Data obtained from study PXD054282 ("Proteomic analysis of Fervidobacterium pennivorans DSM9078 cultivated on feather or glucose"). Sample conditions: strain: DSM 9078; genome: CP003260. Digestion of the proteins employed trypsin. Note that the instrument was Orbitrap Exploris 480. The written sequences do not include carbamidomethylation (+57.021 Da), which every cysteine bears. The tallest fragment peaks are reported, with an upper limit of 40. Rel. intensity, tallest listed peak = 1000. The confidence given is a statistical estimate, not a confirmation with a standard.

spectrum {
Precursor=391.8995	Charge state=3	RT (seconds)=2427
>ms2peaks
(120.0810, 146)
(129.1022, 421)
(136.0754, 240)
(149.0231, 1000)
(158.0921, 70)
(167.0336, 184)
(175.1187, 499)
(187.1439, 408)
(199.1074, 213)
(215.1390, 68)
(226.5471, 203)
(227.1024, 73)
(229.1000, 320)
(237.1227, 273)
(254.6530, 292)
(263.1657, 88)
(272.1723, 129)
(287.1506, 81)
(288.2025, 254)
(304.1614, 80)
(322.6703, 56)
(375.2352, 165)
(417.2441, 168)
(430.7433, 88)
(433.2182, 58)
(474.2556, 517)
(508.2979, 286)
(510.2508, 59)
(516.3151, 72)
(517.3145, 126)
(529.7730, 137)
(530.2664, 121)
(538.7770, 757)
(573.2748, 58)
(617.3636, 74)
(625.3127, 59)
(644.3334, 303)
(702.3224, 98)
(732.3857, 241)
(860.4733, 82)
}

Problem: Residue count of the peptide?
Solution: Residue count: 10.

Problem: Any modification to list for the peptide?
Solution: Modifications to report: none.

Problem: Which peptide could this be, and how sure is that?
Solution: TLVKDSLLER - 99%

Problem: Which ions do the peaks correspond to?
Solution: 175.1187 -> y1; 187.1439 -> a2; 732.3857 -> y6; 417.2441 -> y3; 430.7433 -> y7++; 860.4733 -> y7; 304.1614 -> y2; 617.3636 -> y5; 158.0921 -> y1-NH3; 215.1390 -> b2

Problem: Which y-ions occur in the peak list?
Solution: y1, y2, y3, y5, y6 and y7.